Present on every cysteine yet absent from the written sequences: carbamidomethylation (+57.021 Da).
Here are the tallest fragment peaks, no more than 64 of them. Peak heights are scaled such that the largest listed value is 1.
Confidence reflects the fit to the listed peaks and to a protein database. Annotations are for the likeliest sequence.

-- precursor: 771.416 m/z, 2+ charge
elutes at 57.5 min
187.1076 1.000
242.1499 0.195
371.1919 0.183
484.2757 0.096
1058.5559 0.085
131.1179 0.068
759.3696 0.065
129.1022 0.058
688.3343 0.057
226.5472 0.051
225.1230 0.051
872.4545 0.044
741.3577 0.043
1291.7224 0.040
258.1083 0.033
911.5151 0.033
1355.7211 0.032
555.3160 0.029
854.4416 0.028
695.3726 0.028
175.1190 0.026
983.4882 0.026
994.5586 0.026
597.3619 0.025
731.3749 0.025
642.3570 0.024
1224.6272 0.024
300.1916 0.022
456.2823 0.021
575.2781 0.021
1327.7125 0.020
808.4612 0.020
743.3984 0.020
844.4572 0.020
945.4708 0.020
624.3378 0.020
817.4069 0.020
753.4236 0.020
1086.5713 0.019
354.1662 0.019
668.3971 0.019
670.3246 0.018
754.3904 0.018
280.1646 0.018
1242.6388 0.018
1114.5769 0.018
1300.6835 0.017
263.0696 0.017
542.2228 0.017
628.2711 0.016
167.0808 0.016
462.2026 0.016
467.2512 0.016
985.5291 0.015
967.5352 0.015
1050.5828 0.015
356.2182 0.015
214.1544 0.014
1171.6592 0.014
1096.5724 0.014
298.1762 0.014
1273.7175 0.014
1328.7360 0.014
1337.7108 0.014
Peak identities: y2 (187.1076) | a2 (214.1544) | b2-NH3 (225.1230) | b2 (242.1499) | int. QE (258.1083) | int. DM[+15.9949] (263.0696) | int. PSI-H2O (280.1646) | int. PSI (298.1762) | y3 (300.1916) | b3-NH3 (354.1662) | int. EII (356.2182) | b3 (371.1919) | a4 (456.2823) | int. AKDM[+15.9949] (462.2026) | b4-NH3 (467.2512) | b4 (484.2757) | b5 (597.3619) | b6 (668.3971) | b8 (911.5151) | y9 (945.4708) | y10-CH4SO (994.5586) | b9 (1058.5559) | b11-H2O (1224.6272) | b11 (1242.6388) | b12-CH4SO (1291.7224) | y12 (1300.6835) | b12-H2O (1337.7108) | b12 (1355.7211)
Sequences that fit: {"IQEIIAKDM[+15.9949]PSIPA": "98%"}
Molecular formula: C68H116N16O22S
Calculated mass: 1540.8171 Da
Bond coverage: 9 of 13
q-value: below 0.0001
Source protein: ABC-type dipeptide transport system, periplasmic component (Ferpe_0409, H9UAK6)
Position in protein: 512-525
Neutral mass: 1540.817 Da
Specificity: one end was not made by the enzyme

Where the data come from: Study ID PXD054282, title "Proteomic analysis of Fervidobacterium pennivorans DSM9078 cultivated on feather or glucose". The specimen is from Fervidobacterium pennivorans DSM 9078. Experimental condition: strain: DSM 9078; genome: CP003260. Protease: trypsin. Instrument used: Orbitrap Exploris 480.